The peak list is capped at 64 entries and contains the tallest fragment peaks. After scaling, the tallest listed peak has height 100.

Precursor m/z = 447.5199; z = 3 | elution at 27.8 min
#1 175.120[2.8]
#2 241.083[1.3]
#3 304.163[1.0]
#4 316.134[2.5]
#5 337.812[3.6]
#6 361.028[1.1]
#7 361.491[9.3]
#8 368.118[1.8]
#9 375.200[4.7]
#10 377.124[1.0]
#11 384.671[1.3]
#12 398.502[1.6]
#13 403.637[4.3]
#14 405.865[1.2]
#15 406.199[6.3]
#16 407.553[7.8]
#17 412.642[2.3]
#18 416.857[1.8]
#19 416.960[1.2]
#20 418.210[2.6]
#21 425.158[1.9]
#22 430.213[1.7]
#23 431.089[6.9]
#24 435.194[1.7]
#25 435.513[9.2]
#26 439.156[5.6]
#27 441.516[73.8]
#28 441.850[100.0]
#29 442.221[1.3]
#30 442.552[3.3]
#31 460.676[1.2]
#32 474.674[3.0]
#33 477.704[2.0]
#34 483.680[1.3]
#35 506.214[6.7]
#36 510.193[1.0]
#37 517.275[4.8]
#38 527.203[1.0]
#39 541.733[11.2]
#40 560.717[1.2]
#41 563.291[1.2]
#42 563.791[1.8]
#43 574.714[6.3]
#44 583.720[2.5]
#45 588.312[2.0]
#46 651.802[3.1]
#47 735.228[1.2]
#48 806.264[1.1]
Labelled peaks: 175.120 (y1 +R); 304.163 (y2 +E); 375.200 (y3 +A); 517.275 (y5 +AA); 588.312 (y6 +A); 477.704 (y10++); 506.214 (y11++ +G); 337.812 (y11+++); 541.733 (y12++ +A); 361.491 (y12+++); 241.083 (b2-H2O); 735.228 (b8-H2O); 806.264 (b9-H2O); 441.516 (precursor-H2O+++); 441.850 (precursor-H2O+++ isotope)
Peptide call: EEAGGEAAAAAAER with a calcium ion in place of two protons (+37.947 Da); the site is not settled
Posterior probability: 0.90
From protein: AT-rich interactive domain-containing protein 1A (Arid1a, A2BH40)
Measured neutral mass: 1339.538 Da

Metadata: Organism: Mus musculus. Protease: trypsin. Instrument = Orbitrap Fusion Lumos; fragmentation = CID.